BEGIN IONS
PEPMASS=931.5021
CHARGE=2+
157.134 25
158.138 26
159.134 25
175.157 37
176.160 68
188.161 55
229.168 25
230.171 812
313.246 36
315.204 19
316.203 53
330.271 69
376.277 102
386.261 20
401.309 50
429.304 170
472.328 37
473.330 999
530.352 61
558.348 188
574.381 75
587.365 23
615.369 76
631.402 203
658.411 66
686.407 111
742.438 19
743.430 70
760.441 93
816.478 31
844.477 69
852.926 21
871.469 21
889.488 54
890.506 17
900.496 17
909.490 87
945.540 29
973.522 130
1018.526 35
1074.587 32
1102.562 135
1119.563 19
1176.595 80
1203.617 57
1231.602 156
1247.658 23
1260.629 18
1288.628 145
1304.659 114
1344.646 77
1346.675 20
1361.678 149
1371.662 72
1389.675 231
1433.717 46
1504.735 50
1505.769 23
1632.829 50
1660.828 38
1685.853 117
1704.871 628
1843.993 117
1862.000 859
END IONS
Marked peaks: 376.28 (y1) | 473.33 (y2) | 574.38 (y3) | 631.40 (y4) | 760.44 (y5) | 889.49 (y6) | 1018.53 (y7) | 1176.60 (y9) | 1304.66 (y11) | 1433.72 (y12) | 1504.74 (y13) | 429.30 (b2) | 558.35 (b3) | 615.37 (b4) | 686.41 (b5) | 743.43 (b6) | 844.48 (b7) | 973.52 (b8) | 1102.56 (b9) | 1231.60 (b10) | 1288.63 (b11) | 1389.68 (b12) | 742.44 (y5-H2O) | 871.47 (y6-H2O) | 1371.66 (b12-H2O) | 330.27 (a1) | 401.31 (a2) | 530.35 (a3) | 658.41 (a5) | 816.48 (a7) | 1203.62 (a10) | 1260.63 (a11) | 1361.68 (a12) | 1862.00 (p) | 230.17 (intact tag)
Sequence: K(tmt)AEGAGTEEEGTPK(tmt) - 98%
Modifications: a TMT 6/10/11-plex tag on K1 and a TMT 6/10/11-plex tag on K14 | Elemental formula: C73[13C]8H134N18[15N]2O29 | Theoretical neutral mass: 1860.9835 Da | Precursor mass error: +3.3 ppm | Share of listed intensity explained: 76% | Protein: Brain acid soluble protein 1 (Basp1, Q91XV3) | Order taken from the database: none

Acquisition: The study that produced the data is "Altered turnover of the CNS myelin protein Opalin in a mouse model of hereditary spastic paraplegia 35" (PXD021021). Organism(s): Mus musculus. Cleaved with trypsin. These spectra were measured on LTQ Orbitrap Velos. Processing: isotope clusters collapsed and converted to charge 1; other peaks left as measured.